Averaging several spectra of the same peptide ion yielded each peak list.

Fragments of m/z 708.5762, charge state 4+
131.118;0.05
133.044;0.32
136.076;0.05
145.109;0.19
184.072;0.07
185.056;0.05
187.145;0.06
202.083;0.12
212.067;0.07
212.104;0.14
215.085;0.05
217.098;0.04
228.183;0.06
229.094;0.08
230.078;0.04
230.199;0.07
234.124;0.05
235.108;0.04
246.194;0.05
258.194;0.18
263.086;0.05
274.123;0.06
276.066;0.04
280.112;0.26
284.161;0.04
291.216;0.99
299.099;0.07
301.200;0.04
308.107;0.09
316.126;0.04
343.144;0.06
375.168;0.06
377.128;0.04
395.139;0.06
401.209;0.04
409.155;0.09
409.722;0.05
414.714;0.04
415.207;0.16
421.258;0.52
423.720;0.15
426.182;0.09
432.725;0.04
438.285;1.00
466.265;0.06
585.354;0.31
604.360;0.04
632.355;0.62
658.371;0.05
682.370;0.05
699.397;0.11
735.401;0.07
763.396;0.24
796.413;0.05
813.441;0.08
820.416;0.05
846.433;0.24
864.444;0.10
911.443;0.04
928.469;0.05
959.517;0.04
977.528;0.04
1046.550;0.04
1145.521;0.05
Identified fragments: 438.285 [y2] | 291.216 [y1] | 632.355 [b4] | 421.258 [b2] | 133.044 [imm(C(cam))] | 585.354 [y3] | 280.112 [internal-C(+57.02)F-CO] | 846.433 [b6-H2O] | 763.396 [b5] | 145.109 [intact tag] | 258.194 [b1] | 212.104 [internal-PN] | 202.083 [internal-SN] | 699.397 [y4] | 864.444 [b6] | 308.107 [internal-C(+57.02)F] | 229.094 [internal-NN] | 813.441 [y5] | 735.401 [a5] | 184.072 [internal-SN-H2O] | 230.199 [a1] | 395.139 [internal-C(+57.02)FS] | 375.168 [internal-YPN] | 343.144 [internal-PNM] | 274.123 [internal-LC(+57.02)] | 136.076 [imm(Y)] | 682.370 [y4-NH3] | 928.469 [y6] | 1145.521 [y8] | 796.413 [y5-NH3] | 230.078 [internal-DN] | 316.126 [internal-SNN] | 959.517 [b7-H2O] | 217.098 [internal-FS-H2O] | 977.528 [b7] | 604.360 [a4] | 377.128 [internal-C(+57.02)FS-H2O] | 911.443 [y6-NH3] | 276.066 [internal-C(+57.02)D] | 235.108 [internal-FS]
Best match: (+144.10)-LYPNMTLC(+57.02)FSNNSGC(+57.02)DNNFFK(+144.10) [99%]
Mods: an iTRAQ 4-plex tag on the N-terminus, carbamidomethylation on C8, carbamidomethylation on C15 and an iTRAQ 4-plex tag on K21; Explained intensity: 82%; Cleavages seen: 13 of 20

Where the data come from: The material is from Plasmodium falciparum. The spectra were recorded with HCD fragmentation.